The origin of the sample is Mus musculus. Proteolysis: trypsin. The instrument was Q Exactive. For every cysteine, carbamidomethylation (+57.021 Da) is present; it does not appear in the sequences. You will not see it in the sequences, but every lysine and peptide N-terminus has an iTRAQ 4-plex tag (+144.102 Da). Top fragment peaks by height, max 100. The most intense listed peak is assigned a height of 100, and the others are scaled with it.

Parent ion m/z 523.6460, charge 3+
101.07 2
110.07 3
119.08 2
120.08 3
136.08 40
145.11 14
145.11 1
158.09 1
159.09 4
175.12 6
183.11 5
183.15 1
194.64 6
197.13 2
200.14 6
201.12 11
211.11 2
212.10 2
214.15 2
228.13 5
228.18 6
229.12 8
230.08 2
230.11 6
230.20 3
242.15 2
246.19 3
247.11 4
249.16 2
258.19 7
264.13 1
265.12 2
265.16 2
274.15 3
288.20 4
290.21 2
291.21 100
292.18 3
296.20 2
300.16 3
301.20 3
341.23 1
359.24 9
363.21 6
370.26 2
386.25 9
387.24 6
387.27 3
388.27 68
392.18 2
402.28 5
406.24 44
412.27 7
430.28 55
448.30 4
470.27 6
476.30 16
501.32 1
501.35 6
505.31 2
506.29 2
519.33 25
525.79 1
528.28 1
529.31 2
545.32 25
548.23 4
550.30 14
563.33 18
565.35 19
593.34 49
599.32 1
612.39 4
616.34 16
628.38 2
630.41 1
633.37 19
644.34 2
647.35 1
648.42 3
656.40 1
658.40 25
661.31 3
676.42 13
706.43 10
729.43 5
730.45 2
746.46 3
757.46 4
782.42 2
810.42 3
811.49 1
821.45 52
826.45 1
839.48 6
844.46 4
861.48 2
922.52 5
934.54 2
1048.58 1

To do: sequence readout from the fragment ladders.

The precursor is at m/z 523.6460, its charge is 3+, and its neutral mass is 1567.916 Da.

In the y series, reading runs from the C-terminus and begins at water plus a proton (19.018):
y1 291.21: +272.19 = K(+144.10)
y2 388.27: +97.06 = P
y3 501.35: +113.08 = L/I
Last y ion to whole peptide (MH+): 1067.57 = a gap, not read here

b series, read from the N-terminus, starting from a proton (1.007):
b1 292.18: +291.17 = F with the terminal +144.10
b2 363.21: +71.03 = A
b3 476.30: +113.09 = L/I
b4 563.33: +87.03 = S
b5 676.42: +113.09 = L/I
b6 839.48: +163.06 = Y

Given the precursor mass, the b ion at 839.48 and the y ion at 501.35 break bonds that are 229.10 apart: tentatively Q + T, order unknown

Together the steps give FALSLY[229.10 Da]LPK, with each open stretch written as its mass. L stands for leucine or isoleucine, which have the same mass.

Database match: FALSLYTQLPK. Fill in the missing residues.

229.10 = TQ (calculated 229.106)
Peptide mass: 1567.922 Da (calculated).

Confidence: near certain
Ions assigned: y(1) 291.21; y(2) 388.27; y(2)++ 194.64; y(3) 501.35; b(1) 292.18; b(2) 363.21; b(3) 476.30; b(4) 563.33; b(5) 676.42; b(6) 839.48; y(2)-H2O 370.26; y(4)-NH3 612.39; b(4)-H2O 545.32; b(5)-H2O 658.40; b(7)-H2O 922.52; a(3) 448.30; a(5) 648.42; int LS-H2O 183.11; int LS 201.12; int TQ-H2O 212.10; int QL-CO 214.15; int TQ 230.11; int QL 242.15; int YT-H2O 247.11; int YT 265.12; immonium Q 101.07; immonium F 120.08; immonium Y 136.08; tag ion 145.11